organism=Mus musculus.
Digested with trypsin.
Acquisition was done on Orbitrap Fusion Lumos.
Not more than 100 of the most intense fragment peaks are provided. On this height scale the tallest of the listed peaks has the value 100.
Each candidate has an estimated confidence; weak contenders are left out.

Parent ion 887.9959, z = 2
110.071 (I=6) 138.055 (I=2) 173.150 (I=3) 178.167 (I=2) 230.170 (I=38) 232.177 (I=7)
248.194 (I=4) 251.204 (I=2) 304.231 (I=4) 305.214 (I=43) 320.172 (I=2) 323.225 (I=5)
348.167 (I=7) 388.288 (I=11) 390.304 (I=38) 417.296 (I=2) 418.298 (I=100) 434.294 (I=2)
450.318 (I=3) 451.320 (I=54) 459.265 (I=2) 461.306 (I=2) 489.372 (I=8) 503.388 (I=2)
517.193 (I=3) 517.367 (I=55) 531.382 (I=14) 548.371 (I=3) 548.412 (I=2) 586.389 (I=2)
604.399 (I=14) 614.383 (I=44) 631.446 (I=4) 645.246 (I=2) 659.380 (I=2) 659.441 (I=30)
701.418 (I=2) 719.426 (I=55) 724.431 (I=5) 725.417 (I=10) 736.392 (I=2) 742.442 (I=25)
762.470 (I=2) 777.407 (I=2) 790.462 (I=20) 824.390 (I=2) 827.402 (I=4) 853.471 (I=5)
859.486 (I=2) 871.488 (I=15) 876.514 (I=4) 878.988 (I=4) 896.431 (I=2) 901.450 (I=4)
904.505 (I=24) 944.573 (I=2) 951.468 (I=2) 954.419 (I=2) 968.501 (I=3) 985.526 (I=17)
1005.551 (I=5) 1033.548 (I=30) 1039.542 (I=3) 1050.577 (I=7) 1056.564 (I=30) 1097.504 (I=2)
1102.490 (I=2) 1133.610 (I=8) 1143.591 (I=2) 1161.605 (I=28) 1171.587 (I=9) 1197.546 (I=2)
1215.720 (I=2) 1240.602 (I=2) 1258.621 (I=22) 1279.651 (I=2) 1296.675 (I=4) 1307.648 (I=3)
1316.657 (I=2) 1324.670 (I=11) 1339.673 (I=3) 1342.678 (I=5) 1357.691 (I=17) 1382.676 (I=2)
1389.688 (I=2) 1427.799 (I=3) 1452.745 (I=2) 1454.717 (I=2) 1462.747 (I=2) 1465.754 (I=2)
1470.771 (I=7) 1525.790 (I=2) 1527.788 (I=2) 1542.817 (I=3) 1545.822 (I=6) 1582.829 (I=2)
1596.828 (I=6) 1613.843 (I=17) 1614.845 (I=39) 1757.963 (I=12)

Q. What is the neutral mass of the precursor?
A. 1773.977 Da, i.e. (m/z − 1.00728) × 2.

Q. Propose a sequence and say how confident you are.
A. [+304.2071]-LVSDANEQYK[+304.2071] (prob. 0.99)

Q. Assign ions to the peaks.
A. 305.214 [intact tag], 390.304 [a1], 418.298 [b1], 434.294 [y1-NH3], 451.320 [y1], 489.372 [a2], 517.367 [b2], 586.389 [b3-H2O], 604.399 [b3], 614.383 [y2], 701.418 [b4-H2O], 719.426 [b4], 724.431 [y3-H2O], 725.417 [y3-NH3], 742.442 [y3], 762.470 [a5], 790.462 [b5], 853.471 [y4-H2O], 871.488 [y4], 876.514 [a6], 878.988 [precursor-H2O²⁺], 904.505 [b6], 968.501 [y5-NH3], 985.526 [y5], 1005.551 [a7], 1033.548 [b7], 1039.542 [y6-NH3], 1056.564 [y6], 1133.610 [a8], 1143.591 [b8-H2O], 1161.605 [b8], 1171.587 [y7], 1240.602 [y8-H2O], 1258.621 [y8], 1296.675 [a9], 1307.648 [b9-NH3], 1324.670 [b9], 1339.673 [y9-H2O], 1357.691 [y9]

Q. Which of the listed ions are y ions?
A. y1, y2, y3, y4, y5, y6, y7, y8 and y9.